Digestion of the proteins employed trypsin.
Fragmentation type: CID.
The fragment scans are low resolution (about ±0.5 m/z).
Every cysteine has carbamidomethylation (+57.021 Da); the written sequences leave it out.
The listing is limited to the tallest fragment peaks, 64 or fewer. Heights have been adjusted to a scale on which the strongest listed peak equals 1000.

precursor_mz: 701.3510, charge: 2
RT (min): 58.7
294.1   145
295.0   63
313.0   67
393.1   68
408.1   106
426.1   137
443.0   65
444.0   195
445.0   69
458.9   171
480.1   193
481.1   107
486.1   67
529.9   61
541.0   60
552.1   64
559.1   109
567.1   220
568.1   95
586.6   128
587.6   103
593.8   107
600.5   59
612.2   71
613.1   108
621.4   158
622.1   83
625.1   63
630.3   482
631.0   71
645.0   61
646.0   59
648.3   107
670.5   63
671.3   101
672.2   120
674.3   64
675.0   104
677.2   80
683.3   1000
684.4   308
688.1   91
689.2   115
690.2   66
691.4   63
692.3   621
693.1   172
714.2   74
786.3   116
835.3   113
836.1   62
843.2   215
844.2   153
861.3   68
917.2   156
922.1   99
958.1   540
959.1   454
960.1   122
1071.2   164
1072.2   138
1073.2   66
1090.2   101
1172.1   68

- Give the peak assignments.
  y2 294.1, y3 393.1, y4 480.1, y5 567.1, y7 843.2, y8 958.1, y9 1071.2, y10²⁺ 586.6, y11²⁺ 630.3, b5 444.0, b6 559.1, b8 835.3, b9 922.1, b4-H2O 313.0, b5-H2O 426.1, b6-H2O 541.0, b7-H2O 688.1, b11-H2O 1090.2, precursor-H2O²⁺ 692.3, b5+i 445.0, y5+i 568.1, y9+i 1072.2

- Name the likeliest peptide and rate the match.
  AASTLDFESSVFK
Estimated probability: 99%
Close rivals: nothing close

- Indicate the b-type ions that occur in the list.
  b5, b6, b8 and b9.

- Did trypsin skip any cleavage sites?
  None present.